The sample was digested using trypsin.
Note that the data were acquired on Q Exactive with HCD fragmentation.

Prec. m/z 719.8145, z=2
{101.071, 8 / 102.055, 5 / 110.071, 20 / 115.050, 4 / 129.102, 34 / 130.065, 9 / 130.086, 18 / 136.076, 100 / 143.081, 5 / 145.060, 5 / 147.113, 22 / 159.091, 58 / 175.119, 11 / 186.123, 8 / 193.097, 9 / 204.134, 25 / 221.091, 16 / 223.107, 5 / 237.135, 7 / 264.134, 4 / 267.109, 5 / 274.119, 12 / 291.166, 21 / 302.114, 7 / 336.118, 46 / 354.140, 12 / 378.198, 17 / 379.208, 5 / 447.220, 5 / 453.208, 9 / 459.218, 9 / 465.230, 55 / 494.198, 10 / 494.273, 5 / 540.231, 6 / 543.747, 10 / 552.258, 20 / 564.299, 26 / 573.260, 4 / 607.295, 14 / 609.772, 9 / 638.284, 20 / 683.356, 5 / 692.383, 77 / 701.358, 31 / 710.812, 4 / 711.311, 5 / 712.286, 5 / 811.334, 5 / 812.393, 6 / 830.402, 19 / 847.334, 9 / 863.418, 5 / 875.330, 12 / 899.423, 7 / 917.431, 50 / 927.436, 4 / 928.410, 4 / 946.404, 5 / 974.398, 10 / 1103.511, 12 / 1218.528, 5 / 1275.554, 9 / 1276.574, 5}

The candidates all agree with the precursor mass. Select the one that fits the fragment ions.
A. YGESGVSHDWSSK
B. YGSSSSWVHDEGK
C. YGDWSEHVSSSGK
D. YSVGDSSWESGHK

C.

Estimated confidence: near certain
Assignments:
* 102.055 = imm E
* 110.071 = imm H
* 129.102 = y1-H2O
* 130.086 = y1-NH3
* 136.076 = imm Y
* 145.060 = SG internal
* 147.113 = y1
* 159.091 = imm W
* 186.123 = y2-H2O
* 193.097 = a2
* 204.134 = y2
* 221.091 = b2
* 237.135 = HV internal
* 267.109 = EH internal
* 274.119 = WS internal
* 291.166 = y3
* 302.114 = DW internal
* 336.118 = b3
* 354.140 = SEH internal
* 378.198 = y4
* 447.220 = y5-H2O
* 453.208 = SEHV internal
* 459.218 = y9 2+
* 465.230 = y5
* 543.747 = y10-NH3 2+
* 552.258 = y10 2+
* 564.299 = y6
* 609.772 = y11 2+
* 638.284 = y12 2+
* 701.358 = y7
* 710.812 = precursor-H2O 2+
* 711.311 = precursor-H2O 2+ isotope
* 812.393 = y8-H2O
* 830.402 = y8
* 847.334 = a7
* 875.330 = b7
* 899.423 = y9-H2O
* 917.431 = y9
* 946.404 = a8
* 974.398 = b8
* 1103.511 = y10
* 1218.528 = y11
* 1275.554 = y12